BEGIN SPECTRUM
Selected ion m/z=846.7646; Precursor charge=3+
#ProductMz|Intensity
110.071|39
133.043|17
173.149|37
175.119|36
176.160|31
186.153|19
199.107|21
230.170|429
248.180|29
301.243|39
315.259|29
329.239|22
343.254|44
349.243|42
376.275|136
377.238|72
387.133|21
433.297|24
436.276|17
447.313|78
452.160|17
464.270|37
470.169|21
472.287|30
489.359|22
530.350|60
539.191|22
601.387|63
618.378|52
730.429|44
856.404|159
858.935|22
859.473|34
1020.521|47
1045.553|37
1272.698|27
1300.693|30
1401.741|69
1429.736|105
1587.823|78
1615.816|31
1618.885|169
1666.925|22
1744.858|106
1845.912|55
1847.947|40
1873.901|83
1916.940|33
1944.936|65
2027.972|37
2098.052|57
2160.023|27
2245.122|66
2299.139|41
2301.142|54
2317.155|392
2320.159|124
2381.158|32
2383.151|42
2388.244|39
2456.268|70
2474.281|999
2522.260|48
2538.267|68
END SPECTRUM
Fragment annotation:
- 230.170: whole tag
- 1618.885: y10-CH4SO
- 856.404: b5
- 376.275: y1
- 1744.858: b10
- 1429.736: b8
- 1873.901: b11
- 447.313: y2
- 1587.823: a9
- 377.238: b1
- 1401.741: a8
- 2538.267: precursor
- 1944.936: b12
- 601.387: y4-CH4SO
- 530.350: y3-CH4SO
- 2098.052: y14-CH4SO
- 1845.912: a11
- 730.429: y5-CH4SO
- 349.243: a1
- 1847.947: y12-CH4SO
- 1045.553: y7-CH4SO
- 464.270: b2
- 2027.972: b13-CH4SO
- 859.473: y6-CH4SO
- 1916.940: a12
- 1615.816: b9
- 1300.693: b7
- 1272.698: a7
- 436.276: a2
Rank 1: [TMT6plex]-FSYNDSK[TMT6plex]EWEEAM[Oxidation]AK[TMT6plex]
Match confidence: 0.99
Molecular formula: C105[13C]12H175N22[15N]3O35S | Calculated monoisotopic mass: 2537.2717 Da | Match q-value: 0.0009 | Source protein: LIM domain only protein 7 (LMO7, Q8WWI1) | Residues: 1096-1110 | Species: Homo sapiens | Measured neutral mass: 2537.272 Da

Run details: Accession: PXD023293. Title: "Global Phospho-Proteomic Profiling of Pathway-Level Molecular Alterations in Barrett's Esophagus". Taxonomy: Homo sapiens. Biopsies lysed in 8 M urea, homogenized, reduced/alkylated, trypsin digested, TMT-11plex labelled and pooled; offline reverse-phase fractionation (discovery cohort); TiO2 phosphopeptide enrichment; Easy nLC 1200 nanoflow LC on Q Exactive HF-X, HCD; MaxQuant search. The sample: material: esophageal biopsy; multiplexed: Barrett's esophagus, paired adjacent normal and non-Barrett's control biopsies. Enzymatic digestion was performed using trypsin. Instrument of acquisition: Q Exactive HF-X. The peak lists were processed by MaxQuant, which moves fragments of known charge to their 1+ m/z.